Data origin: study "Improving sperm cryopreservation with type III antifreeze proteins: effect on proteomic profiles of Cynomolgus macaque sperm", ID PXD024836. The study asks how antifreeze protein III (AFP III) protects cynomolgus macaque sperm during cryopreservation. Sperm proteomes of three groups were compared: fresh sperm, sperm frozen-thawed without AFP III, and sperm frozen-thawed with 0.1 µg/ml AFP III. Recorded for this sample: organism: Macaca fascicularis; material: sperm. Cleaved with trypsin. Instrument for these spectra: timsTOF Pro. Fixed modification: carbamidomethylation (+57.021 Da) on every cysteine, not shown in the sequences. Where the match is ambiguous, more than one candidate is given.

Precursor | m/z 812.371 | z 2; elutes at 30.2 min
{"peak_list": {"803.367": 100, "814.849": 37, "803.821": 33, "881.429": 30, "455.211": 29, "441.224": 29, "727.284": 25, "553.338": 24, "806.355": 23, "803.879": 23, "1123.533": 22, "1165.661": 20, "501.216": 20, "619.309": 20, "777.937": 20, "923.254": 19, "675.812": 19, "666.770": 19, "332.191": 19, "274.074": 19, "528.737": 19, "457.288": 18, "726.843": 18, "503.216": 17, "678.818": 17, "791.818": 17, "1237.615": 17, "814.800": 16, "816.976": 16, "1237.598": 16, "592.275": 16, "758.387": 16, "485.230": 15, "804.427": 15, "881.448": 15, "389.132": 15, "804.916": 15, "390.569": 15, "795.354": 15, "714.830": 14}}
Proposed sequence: no peptide assigned
Observed mass: 1622.727 Da